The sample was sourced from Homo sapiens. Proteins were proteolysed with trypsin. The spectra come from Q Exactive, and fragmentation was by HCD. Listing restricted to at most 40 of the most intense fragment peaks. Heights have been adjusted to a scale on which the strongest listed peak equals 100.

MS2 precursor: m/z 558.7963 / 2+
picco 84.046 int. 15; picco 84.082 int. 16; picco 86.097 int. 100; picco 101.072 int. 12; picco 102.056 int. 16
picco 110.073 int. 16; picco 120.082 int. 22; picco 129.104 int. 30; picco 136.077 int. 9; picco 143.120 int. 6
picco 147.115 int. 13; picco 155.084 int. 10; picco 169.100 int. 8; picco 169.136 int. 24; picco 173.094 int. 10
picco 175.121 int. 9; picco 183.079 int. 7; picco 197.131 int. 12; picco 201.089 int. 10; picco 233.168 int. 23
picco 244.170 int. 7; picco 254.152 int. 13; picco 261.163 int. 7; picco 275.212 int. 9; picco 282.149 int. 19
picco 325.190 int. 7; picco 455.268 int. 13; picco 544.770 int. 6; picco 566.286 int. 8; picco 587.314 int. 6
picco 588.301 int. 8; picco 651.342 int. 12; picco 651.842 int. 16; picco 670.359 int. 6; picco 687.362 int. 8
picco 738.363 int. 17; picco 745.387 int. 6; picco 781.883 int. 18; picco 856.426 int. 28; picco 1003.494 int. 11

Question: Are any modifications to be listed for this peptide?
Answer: Nope.

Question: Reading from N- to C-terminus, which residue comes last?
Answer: K (lysine).

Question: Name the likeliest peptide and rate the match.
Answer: {"IFGESQPNPK": 0.99}

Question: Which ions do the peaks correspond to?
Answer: 84.05: E-H2O immonium; 84.08: K-NH3 immonium; 86.10: L/I immonium; 101.07: Q immonium; 102.06: E immonium; 120.08: F immonium; 129.10: y1-H2O; 147.12: y1; 233.17: a2; 244.17: y2; 261.16: b2; 455.27: y4; 670.36: y6; 856.43: y8; 1003.49: y9

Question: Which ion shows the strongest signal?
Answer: Ion L/I immonium is the peak at m/z 86.097: the immonium ion of leucine or isoleucine.